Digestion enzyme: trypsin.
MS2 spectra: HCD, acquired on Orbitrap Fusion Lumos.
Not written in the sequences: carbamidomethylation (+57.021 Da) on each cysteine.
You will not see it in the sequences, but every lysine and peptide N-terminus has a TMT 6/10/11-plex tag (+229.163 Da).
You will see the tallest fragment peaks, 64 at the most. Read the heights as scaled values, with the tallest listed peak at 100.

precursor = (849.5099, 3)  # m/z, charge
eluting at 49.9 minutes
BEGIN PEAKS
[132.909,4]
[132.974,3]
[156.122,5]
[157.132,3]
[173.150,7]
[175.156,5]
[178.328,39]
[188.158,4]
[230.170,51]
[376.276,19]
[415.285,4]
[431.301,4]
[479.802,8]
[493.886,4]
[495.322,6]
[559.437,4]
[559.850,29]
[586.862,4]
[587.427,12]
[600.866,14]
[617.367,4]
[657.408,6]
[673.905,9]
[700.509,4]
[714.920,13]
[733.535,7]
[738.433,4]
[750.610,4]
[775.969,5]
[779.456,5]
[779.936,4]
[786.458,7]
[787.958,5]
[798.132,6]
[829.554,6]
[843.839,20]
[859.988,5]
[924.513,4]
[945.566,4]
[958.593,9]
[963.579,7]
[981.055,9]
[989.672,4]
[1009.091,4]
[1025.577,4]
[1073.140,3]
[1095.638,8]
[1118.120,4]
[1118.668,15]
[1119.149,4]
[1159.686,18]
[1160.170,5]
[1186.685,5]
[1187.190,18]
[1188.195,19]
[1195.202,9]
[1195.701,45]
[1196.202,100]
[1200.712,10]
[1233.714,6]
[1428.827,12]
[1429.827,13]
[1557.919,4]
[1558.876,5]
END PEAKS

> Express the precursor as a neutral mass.
Taking the proton mass 1.00728 off the m/z and then multiplying by 3 gives 2545.508 Da.

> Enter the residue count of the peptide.
13 amino acid residues.

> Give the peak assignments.
376.276 -> y1 | 733.535 -> y2 | 431.301 -> y3^2+ | 495.322 -> y4^2+ | 559.850 -> y5^2+ | 1233.714 -> y6 | 617.367 -> y6^2+ | 673.905 -> y7^2+ | 738.433 -> y8^2+ | 587.427 -> b1 | 700.509 -> b2 | 829.554 -> b3 | 415.285 -> b3^2+ | 958.593 -> b4 | 479.802 -> b4^2+ | 1200.712 -> b6 | 600.866 -> b6^2+ | 657.408 -> b7^2+ | 1428.827 -> b8 | 714.920 -> b8^2+ | 779.456 -> b9^2+ | 786.458 -> y9-NH3^2+ | 559.437 -> a1 | 843.839 -> p-NH3^3+ | 230.170 -> intact tag | 1429.827 -> b8 M+1

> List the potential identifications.
KLEELELDEQQKK
Estimated confidence: 99%